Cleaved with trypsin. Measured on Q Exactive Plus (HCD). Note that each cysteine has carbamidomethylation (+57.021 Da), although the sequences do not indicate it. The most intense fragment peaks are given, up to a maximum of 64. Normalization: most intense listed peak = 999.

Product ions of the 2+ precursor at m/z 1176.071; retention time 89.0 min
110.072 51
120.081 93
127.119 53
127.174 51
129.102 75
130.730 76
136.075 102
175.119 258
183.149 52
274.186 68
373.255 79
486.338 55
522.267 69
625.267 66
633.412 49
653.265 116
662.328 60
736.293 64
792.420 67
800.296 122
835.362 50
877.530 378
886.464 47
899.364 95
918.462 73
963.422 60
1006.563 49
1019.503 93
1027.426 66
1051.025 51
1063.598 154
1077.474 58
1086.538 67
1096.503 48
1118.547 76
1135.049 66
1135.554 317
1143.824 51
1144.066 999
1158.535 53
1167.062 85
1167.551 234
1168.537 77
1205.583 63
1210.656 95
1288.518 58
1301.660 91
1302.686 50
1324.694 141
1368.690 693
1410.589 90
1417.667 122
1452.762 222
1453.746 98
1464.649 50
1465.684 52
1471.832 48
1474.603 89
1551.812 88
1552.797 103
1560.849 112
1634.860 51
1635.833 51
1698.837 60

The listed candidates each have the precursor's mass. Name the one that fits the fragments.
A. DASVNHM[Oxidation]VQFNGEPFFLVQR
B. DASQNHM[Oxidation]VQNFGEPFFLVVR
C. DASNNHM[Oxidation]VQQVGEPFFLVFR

B fits best. The matched b and y ions number 2 for A, 21 for B and 3 for C.

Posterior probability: 99%
Marked peaks:
110.072 imm. H
120.081 imm. F
175.119 y1
274.186 y2
373.255 y3
486.338 y4
625.267 a6
633.412 y5
653.265 b6
736.293 b7-CH4SO
800.296 b7
835.362 b8-CH4SO
877.530 y7
886.464 y15-CH4SO(2+)
899.364 b8
918.462 y15(2+)
963.422 b9-CH4SO
1006.563 y8
1027.426 b9
1063.598 y9
1077.474 b10-CH4SO
1118.547 y19(2+)
1144.066 p-CH4SO(2+)
1167.062 p-H2O(2+)
1167.551 p-NH3(2+)
1210.656 y10
1288.518 b11
1324.694 y11
1410.589 b13-CH4SO
1452.762 y12
1474.603 b13
1551.812 y13
1634.860 y14-CH4SO
1698.837 y14